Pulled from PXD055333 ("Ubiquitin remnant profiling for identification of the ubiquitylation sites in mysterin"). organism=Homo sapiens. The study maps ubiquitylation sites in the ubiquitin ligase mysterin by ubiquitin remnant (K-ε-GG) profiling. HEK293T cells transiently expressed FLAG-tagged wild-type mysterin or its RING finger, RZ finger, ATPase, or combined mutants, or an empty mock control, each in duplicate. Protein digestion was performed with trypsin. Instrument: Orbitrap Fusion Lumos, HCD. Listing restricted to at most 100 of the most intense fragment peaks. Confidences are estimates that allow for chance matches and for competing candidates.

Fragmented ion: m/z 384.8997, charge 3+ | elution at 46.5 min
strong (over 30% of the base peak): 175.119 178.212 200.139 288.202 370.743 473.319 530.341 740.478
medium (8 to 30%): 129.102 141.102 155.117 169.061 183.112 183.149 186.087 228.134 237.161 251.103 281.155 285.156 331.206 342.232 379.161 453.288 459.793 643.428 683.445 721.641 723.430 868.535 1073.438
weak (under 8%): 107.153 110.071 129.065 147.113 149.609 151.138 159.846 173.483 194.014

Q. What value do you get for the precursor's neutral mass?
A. Evaluating 3 × (m/z − 1.00728) gives 1151.677 Da.

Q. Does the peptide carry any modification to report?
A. Affirmative: a diglycine remnant of ubiquitin on K7.

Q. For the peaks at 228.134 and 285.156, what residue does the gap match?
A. Gap 57.022: glycine (G), residue mass 57.021.

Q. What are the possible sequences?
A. NLGQPIK(gg)IR
Probability: 99%

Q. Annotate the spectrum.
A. [(175.119, "y1"), (288.202, "y2"), (530.341, "y3"), (643.428, "y4"), (740.478, "y5"), (370.743, "y5^2"), (868.535, "y6"), (228.134, "b2"), (285.156, "b3"), (200.139, "a2"), (186.087, "internal GQ")]

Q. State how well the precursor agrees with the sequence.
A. The theoretical value, m/z 384.8998, yields a relative error of -0.2 ppm.